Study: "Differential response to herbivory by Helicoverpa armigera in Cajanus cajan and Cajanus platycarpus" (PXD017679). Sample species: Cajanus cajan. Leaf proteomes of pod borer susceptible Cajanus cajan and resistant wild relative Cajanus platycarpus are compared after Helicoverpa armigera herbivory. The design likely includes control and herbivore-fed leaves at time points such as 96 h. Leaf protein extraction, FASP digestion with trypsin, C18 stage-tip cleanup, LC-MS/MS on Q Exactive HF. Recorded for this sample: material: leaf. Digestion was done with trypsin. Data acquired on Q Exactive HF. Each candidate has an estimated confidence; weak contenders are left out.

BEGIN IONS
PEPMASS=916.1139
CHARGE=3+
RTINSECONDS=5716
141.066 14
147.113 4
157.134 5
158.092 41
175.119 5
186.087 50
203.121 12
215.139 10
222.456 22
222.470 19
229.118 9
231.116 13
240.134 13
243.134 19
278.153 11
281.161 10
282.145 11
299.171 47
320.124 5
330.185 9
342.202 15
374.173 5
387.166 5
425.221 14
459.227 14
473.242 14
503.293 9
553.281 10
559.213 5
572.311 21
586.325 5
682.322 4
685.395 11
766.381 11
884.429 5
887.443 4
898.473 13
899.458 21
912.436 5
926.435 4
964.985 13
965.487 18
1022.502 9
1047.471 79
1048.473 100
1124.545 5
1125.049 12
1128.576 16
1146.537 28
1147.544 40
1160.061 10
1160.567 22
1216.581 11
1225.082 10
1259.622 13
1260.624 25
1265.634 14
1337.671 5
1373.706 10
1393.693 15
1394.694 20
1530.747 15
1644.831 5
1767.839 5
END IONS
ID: NAIEAGFDGVEIHGAHGYLLEQFMK
Match probability: 0.99
Molecular formula: C124H184N32O37S
Calculated monoisotopic mass: 2745.3221 Da
Precursor mass error: -0.8 ppm
Explained intensity: 39%
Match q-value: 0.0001
Measured neutral mass: 2745.320 Da
Residues the ladder does not order: N1-A2, G6-F7, G9-I12, G14-A15, G17-L20
What each peak is: y(1) = 147.11 | a(2) = 158.09 | b(2) = 186.09 | y(2) = 278.15 | b(3)-H2O = 281.16 | b(3)-NH3 = 282.15 | b(3) = 299.17 | int. GFD = 320.12 | int. VEI = 342.20 | y(3) = 425.22 | y(4) = 553.28 | y(5) = 682.32 | y(17)(2+) = 964.99 | y(17)(2+) isotope = 965.49 | y(18)(2+) = 1022.50 | y(20)(2+) = 1124.55 | y(20)(2+) isotope = 1125.05 | y(9) = 1128.58 | y(21)(2+) = 1160.06 | y(21)(2+) isotope = 1160.57 | b(12) = 1216.58 | y(10) = 1265.63 | y(12) = 1393.69 | y(12) isotope = 1394.69 | y(13) = 1530.75
Probable second peptide in the scan: MVVELIVPVAC[+57.0215]EQGMR, 2+, precursor 915.97. Ions: y(1) = 175.12 | b(2) = 231.12 | b(3) = 330.19 | b(4) = 459.23 | b(5) = 572.31 | b(6) = 685.40 | y(9) = 1047.47 | y(10) = 1146.54 | y(11) = 1259.62